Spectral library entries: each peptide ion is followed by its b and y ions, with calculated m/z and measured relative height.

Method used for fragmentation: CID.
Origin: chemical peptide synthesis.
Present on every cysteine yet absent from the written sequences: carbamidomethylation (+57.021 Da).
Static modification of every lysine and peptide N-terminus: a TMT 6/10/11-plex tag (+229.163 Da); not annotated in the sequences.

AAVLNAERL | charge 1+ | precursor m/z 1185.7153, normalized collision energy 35
peak_mz:372.24 y:15 assignment:b_2
peak_mz:471.31 y:36 assignment:b_3
peak_mz:488.28 y:4 assignment:y_4
peak_mz:584.40 y:35 assignment:b_4
peak_mz:602.33 y:7 assignment:y_5
peak_mz:698.44 y:49 assignment:b_5
peak_mz:715.41 y:4 assignment:y_6
peak_mz:769.48 y:42 assignment:b_6
peak_mz:814.48 y:6 assignment:y_7
peak_mz:885.52 y:8 assignment:y_8
peak_mz:898.52 y:100 assignment:b_7
peak_mz:1054.62 y:78 assignment:b_8

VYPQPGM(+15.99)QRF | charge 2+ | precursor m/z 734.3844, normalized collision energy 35
peak_mz:329.24 y:60 assignment:b_1
peak_mz:492.30 y:100 assignment:b_2
peak_mz:651.84 y:40 assignment:b_9++
peak_mz:717.41 y:80 assignment:b_4
peak_mz:751.36 y:20 assignment:y_6
peak_mz:976.47 y:100 assignment:y_8
peak_mz:1139.53 y:40 assignment:y_9

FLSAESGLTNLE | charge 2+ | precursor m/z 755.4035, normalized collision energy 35
peak_mz:261.14 y:17 assignment:y_2
peak_mz:375.19 y:8 assignment:y_3
peak_mz:476.24 y:33 assignment:y_4
peak_mz:490.32 y:17 assignment:b_2
peak_mz:577.35 y:8 assignment:b_3
peak_mz:646.34 y:8 assignment:y_6
peak_mz:648.39 y:17 assignment:b_4
peak_mz:733.37 y:25 assignment:y_7
peak_mz:777.43 y:58 assignment:b_5
peak_mz:862.42 y:8 assignment:y_8
peak_mz:864.47 y:25 assignment:b_6
peak_mz:921.49 y:25 assignment:b_7
peak_mz:1034.57 y:100 assignment:b_8
peak_mz:1135.62 y:42 assignment:b_9
peak_mz:1249.66 y:33 assignment:b_10

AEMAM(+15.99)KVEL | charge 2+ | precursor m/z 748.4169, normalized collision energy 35
peak_mz:430.25 y:20 assignment:b_2
peak_mz:568.81 y:20 assignment:b_6++
peak_mz:618.35 y:60 assignment:b_7++
peak_mz:682.87 y:100 assignment:b_8++

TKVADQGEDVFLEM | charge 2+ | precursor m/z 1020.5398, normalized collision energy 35
peak_mz:579.85 y:2 assignment:b_7++
peak_mz:644.37 y:11 assignment:b_8++
peak_mz:688.48 y:2 assignment:b_2
peak_mz:701.88 y:100 assignment:b_9++
peak_mz:751.42 y:54 assignment:b_10++
peak_mz:787.54 y:4 assignment:b_3
peak_mz:824.95 y:99 assignment:b_11++
peak_mz:858.58 y:5 assignment:b_4
peak_mz:881.49 y:64 assignment:b_12++
peak_mz:946.01 y:88 assignment:b_13++
peak_mz:973.61 y:34 assignment:b_5
peak_mz:1067.47 y:4 assignment:y_9
peak_mz:1101.67 y:4 assignment:b_6
peak_mz:1158.69 y:1 assignment:b_7
peak_mz:1287.73 y:4 assignment:b_8
peak_mz:1402.76 y:6 assignment:b_9
peak_mz:1501.83 y:7 assignment:b_10
peak_mz:1648.89 y:2 assignment:b_11

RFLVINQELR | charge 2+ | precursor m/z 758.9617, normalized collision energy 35
peak_mz:288.20 y:100 assignment:y_2
peak_mz:386.27 y:33 assignment:b_1
peak_mz:417.25 y:4 assignment:y_3
peak_mz:429.79 y:2 assignment:b_5++
peak_mz:486.81 y:4 assignment:b_6++
peak_mz:533.34 y:6 assignment:b_2
peak_mz:545.30 y:10 assignment:y_4
peak_mz:550.84 y:16 assignment:b_7++
peak_mz:615.36 y:84 assignment:b_8++
peak_mz:646.42 y:10 assignment:b_3
peak_mz:659.35 y:14 assignment:y_5
peak_mz:671.91 y:82 assignment:b_9++
peak_mz:745.49 y:18 assignment:b_4
peak_mz:772.43 y:10 assignment:y_6
peak_mz:858.58 y:10 assignment:b_5
peak_mz:871.50 y:8 assignment:y_7
peak_mz:972.62 y:10 assignment:b_6
peak_mz:984.58 y:12 assignment:y_8
peak_mz:1100.68 y:6 assignment:b_7
peak_mz:1131.65 y:27 assignment:y_9
peak_mz:1229.72 y:51 assignment:b_8
peak_mz:1342.80 y:16 assignment:b_9